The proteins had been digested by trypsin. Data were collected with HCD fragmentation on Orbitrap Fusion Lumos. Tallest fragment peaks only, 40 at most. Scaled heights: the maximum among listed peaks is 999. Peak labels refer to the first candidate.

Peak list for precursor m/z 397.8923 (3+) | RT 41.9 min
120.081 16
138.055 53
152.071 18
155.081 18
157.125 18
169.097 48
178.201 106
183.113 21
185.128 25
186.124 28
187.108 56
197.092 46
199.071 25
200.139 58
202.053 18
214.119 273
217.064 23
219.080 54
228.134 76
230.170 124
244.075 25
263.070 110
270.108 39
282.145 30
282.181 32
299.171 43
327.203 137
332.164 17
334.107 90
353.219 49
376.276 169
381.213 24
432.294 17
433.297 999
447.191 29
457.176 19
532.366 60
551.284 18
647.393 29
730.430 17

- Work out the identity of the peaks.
  376.276 y1
433.297 y2
532.366 y3
647.393 y4
214.119 b2
327.203 b3
730.430 y5-64
197.092 b2-17
381.213 b4-17
186.124 a2
185.128 internal LA
200.139 internal NL-28
219.080 internal AM[Oxidation]
228.134 internal NL
263.070 internal M[Oxidation]D
299.171 internal NLA
332.164 internal LAM[Oxidation]
334.107 internal AM[Oxidation]D
447.191 internal LAM[Oxidation]D
230.170 tag ion

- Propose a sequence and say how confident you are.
  VNLAM[Oxidation]DVGK[TMT6plex] [confident]

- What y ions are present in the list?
  y1, y2, y3 and y4.

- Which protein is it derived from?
  Pyruvate kinase PKM (Pkm, P52480), residues 490 to 498.

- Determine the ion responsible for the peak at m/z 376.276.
  Peak m/z 376.276 -> y1: the last residue (K), charge 1+.

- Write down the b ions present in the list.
  b2 and b3.